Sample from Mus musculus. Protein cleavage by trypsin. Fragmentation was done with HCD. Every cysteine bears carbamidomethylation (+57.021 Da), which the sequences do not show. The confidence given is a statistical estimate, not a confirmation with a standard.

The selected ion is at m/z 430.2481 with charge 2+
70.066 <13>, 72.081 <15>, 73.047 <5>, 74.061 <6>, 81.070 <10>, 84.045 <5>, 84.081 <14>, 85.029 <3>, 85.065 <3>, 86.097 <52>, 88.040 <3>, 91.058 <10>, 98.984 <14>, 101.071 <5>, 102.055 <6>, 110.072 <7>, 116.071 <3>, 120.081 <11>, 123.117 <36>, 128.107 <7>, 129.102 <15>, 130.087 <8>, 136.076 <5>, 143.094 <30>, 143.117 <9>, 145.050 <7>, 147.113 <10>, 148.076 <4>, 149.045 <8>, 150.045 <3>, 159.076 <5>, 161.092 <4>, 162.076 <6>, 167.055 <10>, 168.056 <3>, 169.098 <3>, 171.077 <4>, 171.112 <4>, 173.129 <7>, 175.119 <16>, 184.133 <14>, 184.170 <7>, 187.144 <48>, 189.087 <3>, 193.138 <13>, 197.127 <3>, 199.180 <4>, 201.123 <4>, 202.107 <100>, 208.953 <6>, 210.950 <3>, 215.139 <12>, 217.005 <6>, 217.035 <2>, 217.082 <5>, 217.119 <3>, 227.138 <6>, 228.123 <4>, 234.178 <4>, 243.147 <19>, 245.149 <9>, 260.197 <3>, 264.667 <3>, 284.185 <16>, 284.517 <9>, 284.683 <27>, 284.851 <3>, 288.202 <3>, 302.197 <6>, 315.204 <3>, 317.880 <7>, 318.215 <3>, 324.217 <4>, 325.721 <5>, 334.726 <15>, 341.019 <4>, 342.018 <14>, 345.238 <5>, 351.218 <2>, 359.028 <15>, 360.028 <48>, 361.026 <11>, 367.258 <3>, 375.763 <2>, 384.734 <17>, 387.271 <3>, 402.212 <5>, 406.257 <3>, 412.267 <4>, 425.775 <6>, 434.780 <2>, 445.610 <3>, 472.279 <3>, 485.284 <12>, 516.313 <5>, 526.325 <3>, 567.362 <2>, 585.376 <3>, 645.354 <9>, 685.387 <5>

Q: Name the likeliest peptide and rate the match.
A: TLEEIVR (confidence 90%)

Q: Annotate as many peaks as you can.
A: imm(V) (72.081), a(1) (74.061), imm(E-H2O) (84.045), imm(L/I) (86.097), imm(E) (102.055), y(1) (175.119), a(2) (187.144), b(2)-H2O (197.127), b(2) (215.139), y(3) (387.271), y(4) (516.313), y(5) (645.354)

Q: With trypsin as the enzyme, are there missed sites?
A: No missed sites.

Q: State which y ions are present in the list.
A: y1, y3, y4 and y5.

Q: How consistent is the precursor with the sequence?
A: By calculation the m/z is 430.2478, which means an error of +0.7 ppm.